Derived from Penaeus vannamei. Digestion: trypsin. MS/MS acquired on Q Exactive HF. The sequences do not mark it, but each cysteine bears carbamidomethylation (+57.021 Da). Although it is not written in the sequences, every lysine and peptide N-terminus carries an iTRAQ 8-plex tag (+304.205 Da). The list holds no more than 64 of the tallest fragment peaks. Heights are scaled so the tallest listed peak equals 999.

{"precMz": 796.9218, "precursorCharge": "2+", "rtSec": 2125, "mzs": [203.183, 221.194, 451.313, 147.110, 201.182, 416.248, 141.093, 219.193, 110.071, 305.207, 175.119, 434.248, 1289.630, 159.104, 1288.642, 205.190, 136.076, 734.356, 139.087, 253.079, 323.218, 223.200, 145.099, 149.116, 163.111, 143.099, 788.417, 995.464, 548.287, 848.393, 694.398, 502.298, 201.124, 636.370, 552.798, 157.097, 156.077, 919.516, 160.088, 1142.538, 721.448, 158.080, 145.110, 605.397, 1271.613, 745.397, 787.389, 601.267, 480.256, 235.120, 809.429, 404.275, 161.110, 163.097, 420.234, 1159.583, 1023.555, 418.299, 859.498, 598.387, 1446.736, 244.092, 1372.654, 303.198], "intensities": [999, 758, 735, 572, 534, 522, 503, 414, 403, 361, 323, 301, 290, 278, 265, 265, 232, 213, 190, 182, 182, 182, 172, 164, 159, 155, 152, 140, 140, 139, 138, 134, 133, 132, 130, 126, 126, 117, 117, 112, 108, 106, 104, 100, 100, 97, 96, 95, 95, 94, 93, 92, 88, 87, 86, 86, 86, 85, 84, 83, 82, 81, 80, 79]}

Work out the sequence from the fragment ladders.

The precursor is at m/z 796.9218, its charge is 2+, and its neutral mass is 1591.829 Da.

With water plus a proton (19.018) as the starting point, the y ladder from the C-terminus reads:
y1 451.313: +432.295 = K(+304.21)
y2 598.387: +147.074 = F
y4 859.498: +261.111 = a gap that may be F + N (this step gives no order)
What remains between the final y ion and the whole peptide (MH+)? 733.34 = a gap that this step does not resolve

Reading from the N-terminal end, the b series starts at a proton (1.007):
b1 434.248: +433.241 = E with the terminal +304.21
b2 548.287: +114.039 = N
b? 734.356: +186.069 = a gap that may be W, or A + D, or E + G (this step gives no order)
b? 848.393: +114.037 = N
b? 995.464: +147.071 = F
b? 1142.538: +147.074 = F
Last b -> MH+ - H2O (whole peptide): 432.29 = K(+304.21)

The steps fix EN[186.069]NFFK, where a mass stands for residues that they leave open.

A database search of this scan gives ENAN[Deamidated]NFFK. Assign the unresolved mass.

- AN[Deamidated]: calculated 186.064, observed 186.069
The whole peptide comes to 1591.846 Da, against 1591.829 measured.

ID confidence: 85%
Fragment annotation:
305.207  intact tag
434.248  b1
451.313  y1
548.287  b2
598.387  y2
734.356  b4
788.417  precursor-NH3(2+)
848.393  b5
859.498  y4
995.464  b6
1142.538  b7
1159.583  y7